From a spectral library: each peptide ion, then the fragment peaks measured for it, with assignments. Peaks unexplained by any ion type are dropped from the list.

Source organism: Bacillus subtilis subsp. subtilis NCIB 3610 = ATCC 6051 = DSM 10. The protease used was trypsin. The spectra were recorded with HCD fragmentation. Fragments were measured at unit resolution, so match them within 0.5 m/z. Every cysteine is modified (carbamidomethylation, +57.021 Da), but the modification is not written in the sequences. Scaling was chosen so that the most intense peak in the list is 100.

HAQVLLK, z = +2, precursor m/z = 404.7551
209.08	51	b2
242.20	13	y2-18
260.23	54	y2
319.22	36	b3-18
337.16	40	b3
373.23	14	y3
436.17	100	b4
437.15	19	b4 13C
549.21	78	b5
550.19	21	b5 13C
600.22	14	y5
662.27	24	b6
671.37	38	y6
Confidence: 0.99

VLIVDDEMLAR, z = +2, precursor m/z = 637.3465
213.18	100	b2
326.17	35	b3
425.21	92	b4
540.35	30	b5
619.29	77	y5
849.22	58	y7
948.17	48	y8
1061.60	79	y9
Confidence: 0.99